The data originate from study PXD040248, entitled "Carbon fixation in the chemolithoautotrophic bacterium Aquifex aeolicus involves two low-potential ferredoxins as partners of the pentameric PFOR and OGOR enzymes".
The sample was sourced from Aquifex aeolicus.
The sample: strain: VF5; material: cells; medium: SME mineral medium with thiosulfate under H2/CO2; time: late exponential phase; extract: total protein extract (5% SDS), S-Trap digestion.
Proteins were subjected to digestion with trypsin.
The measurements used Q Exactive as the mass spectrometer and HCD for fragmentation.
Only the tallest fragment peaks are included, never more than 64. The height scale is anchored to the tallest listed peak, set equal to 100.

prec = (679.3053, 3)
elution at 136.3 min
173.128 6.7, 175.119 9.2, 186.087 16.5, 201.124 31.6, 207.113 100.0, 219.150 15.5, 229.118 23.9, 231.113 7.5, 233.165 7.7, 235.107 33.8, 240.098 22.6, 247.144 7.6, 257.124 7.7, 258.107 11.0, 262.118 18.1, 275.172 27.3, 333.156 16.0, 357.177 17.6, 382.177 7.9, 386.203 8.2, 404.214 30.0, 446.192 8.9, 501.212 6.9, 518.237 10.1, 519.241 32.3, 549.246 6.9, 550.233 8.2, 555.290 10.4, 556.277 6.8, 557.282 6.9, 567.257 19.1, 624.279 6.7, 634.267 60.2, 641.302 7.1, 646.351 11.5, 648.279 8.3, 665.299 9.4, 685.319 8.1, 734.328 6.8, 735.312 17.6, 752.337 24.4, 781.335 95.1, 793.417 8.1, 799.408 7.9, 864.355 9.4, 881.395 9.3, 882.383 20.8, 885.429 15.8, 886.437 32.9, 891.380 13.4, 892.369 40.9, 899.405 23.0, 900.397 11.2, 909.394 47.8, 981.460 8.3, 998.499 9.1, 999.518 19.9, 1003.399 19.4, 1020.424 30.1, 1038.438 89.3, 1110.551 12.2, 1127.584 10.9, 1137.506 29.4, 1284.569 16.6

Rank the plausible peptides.
SFFNAGQFVEQFDDEGAK, high

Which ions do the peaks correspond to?
a2+	207.113
y7+	781.335
y9+	1038.438
y6+	634.267
y8+	909.394
y8-NH3+	892.369
b2+	235.107
y5+	519.241
y2-NH3+	201.124
y9-H2O+	1020.424
y4+	404.214
y10+	1137.506
y3+	275.172
b7+	752.337
b8+	899.405
internal EQ-H2O	240.098
b8-NH3+	882.383
b5+	567.257
internal FN	262.118
b7-NH3+	735.312
y11+	1284.569
internal NA	186.087
internal FNA	333.156
internal FV-CO	219.150
y8-H2O+	891.380
internal EQ	258.107
b8-H2O+	881.395
y8-H2O++	446.192
y4-H2O+	386.203
b5-NH3+	550.233
b3+	382.177
internal AGQ	257.124
internal FV	247.144
b5-H2O+	549.246
b7-H2O+	734.328
b6+	624.279
Further peaks fit a co-eluting peptide: VEQLSLEDFFK/2 at m/z 677.85, with b2+ 229.118, b3+ 357.177, y4+ 556.277, y5+ 685.319, y7+ 885.429